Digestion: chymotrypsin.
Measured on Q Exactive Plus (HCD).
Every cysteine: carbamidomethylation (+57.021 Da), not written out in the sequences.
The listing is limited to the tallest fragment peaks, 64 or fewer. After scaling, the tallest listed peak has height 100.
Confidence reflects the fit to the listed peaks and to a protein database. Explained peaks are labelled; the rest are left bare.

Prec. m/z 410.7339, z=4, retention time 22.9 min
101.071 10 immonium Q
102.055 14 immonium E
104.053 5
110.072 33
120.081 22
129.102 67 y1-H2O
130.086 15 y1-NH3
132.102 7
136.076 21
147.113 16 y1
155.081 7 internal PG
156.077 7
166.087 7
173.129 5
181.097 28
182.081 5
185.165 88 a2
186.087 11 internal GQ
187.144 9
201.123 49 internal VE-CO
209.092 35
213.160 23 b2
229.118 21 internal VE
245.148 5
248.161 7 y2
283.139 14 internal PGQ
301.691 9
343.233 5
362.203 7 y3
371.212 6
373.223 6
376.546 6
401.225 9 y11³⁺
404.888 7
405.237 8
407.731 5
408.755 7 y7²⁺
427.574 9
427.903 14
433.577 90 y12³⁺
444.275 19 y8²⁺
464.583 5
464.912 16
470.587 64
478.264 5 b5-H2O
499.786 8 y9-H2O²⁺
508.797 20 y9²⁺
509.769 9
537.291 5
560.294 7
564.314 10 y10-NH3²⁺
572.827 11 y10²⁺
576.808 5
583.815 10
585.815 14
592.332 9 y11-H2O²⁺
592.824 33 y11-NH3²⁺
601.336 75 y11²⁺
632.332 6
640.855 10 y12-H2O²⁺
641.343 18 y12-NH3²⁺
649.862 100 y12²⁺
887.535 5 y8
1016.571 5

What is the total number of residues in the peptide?
15 residues in total.

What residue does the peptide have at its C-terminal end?
That is lysine (K).

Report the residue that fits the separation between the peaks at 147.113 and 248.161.
Spacing 101.048 -> threonine (T), residue mass 101.048.

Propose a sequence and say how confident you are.
IVEPGQEAKRGINTK
Match probability: 99%
Next best: none close

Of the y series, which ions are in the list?
y1, y2, y3, y7, y8, y9, y10, y11 and y12.

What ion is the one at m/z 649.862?
The signal at m/z 649.862 corresponds to y12²⁺, namely the last 12 residues (PGQEAKRGINTK), charge 2+.